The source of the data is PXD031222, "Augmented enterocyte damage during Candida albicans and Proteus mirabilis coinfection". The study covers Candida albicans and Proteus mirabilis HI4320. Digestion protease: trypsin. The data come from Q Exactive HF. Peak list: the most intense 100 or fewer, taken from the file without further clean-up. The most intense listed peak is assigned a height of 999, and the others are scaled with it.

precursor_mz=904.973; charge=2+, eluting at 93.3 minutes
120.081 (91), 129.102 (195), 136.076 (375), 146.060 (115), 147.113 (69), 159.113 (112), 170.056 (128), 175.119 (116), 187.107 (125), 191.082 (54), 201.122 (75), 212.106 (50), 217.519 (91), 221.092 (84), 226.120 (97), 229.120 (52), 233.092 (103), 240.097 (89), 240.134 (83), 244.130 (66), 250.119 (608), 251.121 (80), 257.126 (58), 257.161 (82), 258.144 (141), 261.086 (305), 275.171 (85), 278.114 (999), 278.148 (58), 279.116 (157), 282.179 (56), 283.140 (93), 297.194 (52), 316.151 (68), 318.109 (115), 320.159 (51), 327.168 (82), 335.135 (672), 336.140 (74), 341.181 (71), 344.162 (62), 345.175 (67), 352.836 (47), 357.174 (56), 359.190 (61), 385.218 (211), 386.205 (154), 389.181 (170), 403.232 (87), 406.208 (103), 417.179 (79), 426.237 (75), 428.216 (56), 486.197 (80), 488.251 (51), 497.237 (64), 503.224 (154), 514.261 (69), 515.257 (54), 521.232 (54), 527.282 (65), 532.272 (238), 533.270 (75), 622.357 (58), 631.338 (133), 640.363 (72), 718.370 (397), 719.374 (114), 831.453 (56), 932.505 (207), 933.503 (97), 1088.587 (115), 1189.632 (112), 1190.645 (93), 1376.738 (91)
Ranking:
- NYGVSVTGVTISVEQQK | confident
PTMs: none
Molecular formula: C78H129N21O28
Calculated mass: 1807.9316 Da
Intensity explained: 74%
Protein's organism: Proteus mirabilis
Labelled peaks: 129.102: y1-18 | 136.076: imm(Y) | 147.113: y1 | 159.113: VS-28 internal | 187.107: VS internal | 201.122: VT internal | 221.092: YG internal | 226.120: GVS-18 internal | 244.130: GVS internal | 250.119: a2 | 251.121: a2 isotope | 257.161: y2-18 | 258.144: y2-17 | 261.086: b2-17 | 275.171: y2 | 278.114: b2 | 279.116: b2 isotope | 316.151: SVE internal | 318.109: b3-17 | 320.159: YGV internal | 335.135: b3 | 336.140: b3 isotope | 345.175: SVTG internal | 357.174: VEQ internal | 359.190: TGVT internal | 385.218: y3-18 | 386.205: y3-17 | 403.232: y3 | 417.179: b4-17 | 503.224: b5-18 | 514.261: y4-18 | 521.232: b5 | 532.272: y4 | 631.338: y5 | 718.370: y6 | 719.374: y6 isotope | 831.453: y7 | 932.505: y8 | 933.503: y8 isotope | 1088.587: y10 | 1189.632: y11 | 1190.645: y11 isotope